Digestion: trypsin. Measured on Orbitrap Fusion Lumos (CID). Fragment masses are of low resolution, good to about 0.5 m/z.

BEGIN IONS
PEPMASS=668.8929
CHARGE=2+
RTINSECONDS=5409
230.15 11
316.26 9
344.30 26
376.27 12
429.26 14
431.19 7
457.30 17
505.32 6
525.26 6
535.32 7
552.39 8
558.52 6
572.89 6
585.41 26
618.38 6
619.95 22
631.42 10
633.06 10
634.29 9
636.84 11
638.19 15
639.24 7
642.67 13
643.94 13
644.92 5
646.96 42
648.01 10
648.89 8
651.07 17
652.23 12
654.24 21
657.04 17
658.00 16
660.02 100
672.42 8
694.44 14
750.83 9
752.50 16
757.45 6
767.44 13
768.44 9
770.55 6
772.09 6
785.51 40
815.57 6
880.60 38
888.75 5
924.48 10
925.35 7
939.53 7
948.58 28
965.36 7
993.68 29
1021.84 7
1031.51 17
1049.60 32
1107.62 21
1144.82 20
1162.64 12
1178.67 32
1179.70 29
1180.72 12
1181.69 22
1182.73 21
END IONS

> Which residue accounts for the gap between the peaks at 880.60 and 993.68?
Difference 113.08, in line with leucine or isoleucine (L/I) (residue mass 113.08).

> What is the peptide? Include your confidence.
- (tmt)-NIQSIYTIR, firm

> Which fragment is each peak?
316.26 (a1); 344.30 (b1); 429.26 (a2); 457.30 (b2); 535.32 (y4-NH3); 552.39 (y4); 585.41 (b3); 660.02 (p-H2O++); 672.42 (b4); 752.50 (y6); 757.45 (a5); 767.44 (b5-H2O); 785.51 (b5); 880.60 (y7); 948.58 (b6); 993.68 (y8); 1049.60 (b7); 1162.64 (b8)

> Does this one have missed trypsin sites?
Missed sites: 0.

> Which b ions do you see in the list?
b1, b2, b3, b4, b5, b6, b7 and b8.